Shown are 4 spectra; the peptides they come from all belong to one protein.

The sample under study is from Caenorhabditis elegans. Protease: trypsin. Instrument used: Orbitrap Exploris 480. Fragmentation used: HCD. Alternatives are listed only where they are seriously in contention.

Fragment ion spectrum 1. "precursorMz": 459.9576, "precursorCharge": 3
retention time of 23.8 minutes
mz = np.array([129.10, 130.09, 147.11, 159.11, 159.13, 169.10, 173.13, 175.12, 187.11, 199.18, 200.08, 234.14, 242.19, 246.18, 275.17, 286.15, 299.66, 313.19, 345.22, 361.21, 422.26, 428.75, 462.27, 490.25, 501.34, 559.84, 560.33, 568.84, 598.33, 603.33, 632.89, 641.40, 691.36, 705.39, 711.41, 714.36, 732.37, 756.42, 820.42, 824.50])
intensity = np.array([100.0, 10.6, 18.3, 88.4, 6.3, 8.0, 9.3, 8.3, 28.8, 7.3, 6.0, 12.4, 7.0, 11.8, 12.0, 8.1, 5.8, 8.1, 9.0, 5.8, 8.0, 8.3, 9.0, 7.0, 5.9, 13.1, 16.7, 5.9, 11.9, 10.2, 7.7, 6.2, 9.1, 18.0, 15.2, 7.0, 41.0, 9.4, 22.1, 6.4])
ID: LKQALILHQVSK
Confidence: 99%
Also possible: none
Matched peaks: [(129.10, "y1-H2O"), (147.11, "y1"), (560.33, "y10-NH3²⁺"), (711.41, "y6"), (559.84, "y10-H2O²⁺"), (234.14, "y2"), (598.33, "y5"), (130.09, "y1-NH3"), (313.19, "internal QAL"), (422.26, "y11³⁺"), (632.89, "y11²⁺"), (242.19, "b2"), (824.50, "y7"), (568.84, "y10²⁺")]

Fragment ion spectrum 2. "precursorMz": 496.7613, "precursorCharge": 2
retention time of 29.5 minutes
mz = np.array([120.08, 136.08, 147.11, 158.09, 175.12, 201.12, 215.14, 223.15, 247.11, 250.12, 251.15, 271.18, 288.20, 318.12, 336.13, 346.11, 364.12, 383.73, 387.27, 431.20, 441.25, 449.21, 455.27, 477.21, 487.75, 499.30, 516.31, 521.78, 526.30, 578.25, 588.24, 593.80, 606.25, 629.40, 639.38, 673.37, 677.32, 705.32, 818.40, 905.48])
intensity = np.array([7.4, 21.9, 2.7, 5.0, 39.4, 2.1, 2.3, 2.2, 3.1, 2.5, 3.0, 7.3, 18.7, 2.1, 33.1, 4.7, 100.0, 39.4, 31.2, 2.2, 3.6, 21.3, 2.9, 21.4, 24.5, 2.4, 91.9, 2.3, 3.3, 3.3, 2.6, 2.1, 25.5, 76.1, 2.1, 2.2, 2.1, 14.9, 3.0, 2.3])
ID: [-17.0265]-QDHLEVIR
Confidence: 99%
Also possible: none
Matched peaks: [(364.12, "b3"), (516.31, "y4"), (629.40, "y5"), (175.12, "y1"), (383.73, "y6²⁺"), (336.13, "a3"), (387.27, "y3"), (606.25, "b5"), (487.75, "p-H2O²⁺"), (477.21, "b4"), (449.21, "a4"), (288.20, "y2"), (705.32, "b6"), (271.18, "y2-NH3"), (158.09, "y1-NH3"), (346.11, "b3-H2O"), (441.25, "y7²⁺"), (578.25, "a5"), (818.40, "b7"), (251.15, "internal HL"), (588.24, "b5-H2O"), (223.15, "internal HL-CO"), (677.32, "a6")]

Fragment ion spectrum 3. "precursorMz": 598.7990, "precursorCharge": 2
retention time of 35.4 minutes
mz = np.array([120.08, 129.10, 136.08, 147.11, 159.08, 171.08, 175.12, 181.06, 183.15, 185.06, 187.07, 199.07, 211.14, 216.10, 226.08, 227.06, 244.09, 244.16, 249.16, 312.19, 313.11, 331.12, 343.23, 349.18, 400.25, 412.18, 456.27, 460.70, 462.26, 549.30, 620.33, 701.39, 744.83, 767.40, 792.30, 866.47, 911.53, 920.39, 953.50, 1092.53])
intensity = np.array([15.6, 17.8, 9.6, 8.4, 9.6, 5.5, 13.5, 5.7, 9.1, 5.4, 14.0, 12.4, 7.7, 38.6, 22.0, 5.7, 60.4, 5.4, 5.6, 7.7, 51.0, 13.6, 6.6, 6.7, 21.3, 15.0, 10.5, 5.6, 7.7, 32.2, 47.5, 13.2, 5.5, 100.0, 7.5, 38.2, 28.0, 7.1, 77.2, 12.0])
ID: NESVFASISSR
Confidence: 99%
Also possible: none
Matched peaks: [(767.40, "y7"), (953.50, "y9"), (244.09, "b2"), (313.11, "b3-H2O"), (620.33, "y6"), (216.10, "a2"), (866.47, "y8"), (549.30, "y5"), (226.08, "b2-H2O"), (120.08, "F immonium"), (412.18, "b4-H2O"), (331.12, "b3"), (175.12, "y1"), (159.08, "internal AS"), (462.26, "y4"), (349.18, "y3"), (227.06, "b2-NH3")]

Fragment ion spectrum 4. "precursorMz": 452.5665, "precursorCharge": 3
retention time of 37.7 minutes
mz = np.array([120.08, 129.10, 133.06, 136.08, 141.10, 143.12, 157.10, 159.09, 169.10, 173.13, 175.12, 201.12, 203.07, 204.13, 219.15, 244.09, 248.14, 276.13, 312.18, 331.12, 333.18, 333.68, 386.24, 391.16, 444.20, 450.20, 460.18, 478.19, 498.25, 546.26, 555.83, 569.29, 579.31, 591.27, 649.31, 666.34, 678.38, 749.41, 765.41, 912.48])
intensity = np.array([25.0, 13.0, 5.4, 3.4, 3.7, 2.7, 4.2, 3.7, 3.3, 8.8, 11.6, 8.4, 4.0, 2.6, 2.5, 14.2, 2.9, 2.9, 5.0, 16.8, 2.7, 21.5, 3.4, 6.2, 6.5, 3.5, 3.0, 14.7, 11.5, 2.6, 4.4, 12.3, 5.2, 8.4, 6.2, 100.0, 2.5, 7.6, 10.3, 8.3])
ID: ISDQFVPAWHR
Confidence: 99%
Also possible: none
Matched peaks: [(666.34, "y5"), (120.08, "F immonium"), (333.68, "y5²⁺"), (331.12, "internal SDQ"), (478.19, "internal SDQF"), (244.09, "internal DQ"), (569.29, "y4"), (175.12, "y1"), (498.25, "y3"), (765.41, "y6"), (173.13, "a2"), (201.12, "b2"), (591.27, "b5"), (912.48, "y7"), (444.20, "b4"), (649.31, "y5-NH3"), (391.16, "internal DQF"), (312.18, "y2"), (203.07, "internal SD"), (159.09, "W immonium"), (141.10, "internal PA-CO"), (169.10, "internal PA"), (276.13, "internal QF"), (248.14, "internal QF-CO")]

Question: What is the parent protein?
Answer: WD_REPEATS_REGION domain-containing protein (sec-31, G5EFY6).

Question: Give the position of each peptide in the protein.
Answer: NESVFASISSR (177-187), ISDQFVPAWHR (347-357), QDHLEVIR (543-550), LKQALILHQVSK (698-709).

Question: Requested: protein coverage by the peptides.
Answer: The peptides include 42 of the 1083 residues of the protein (4%).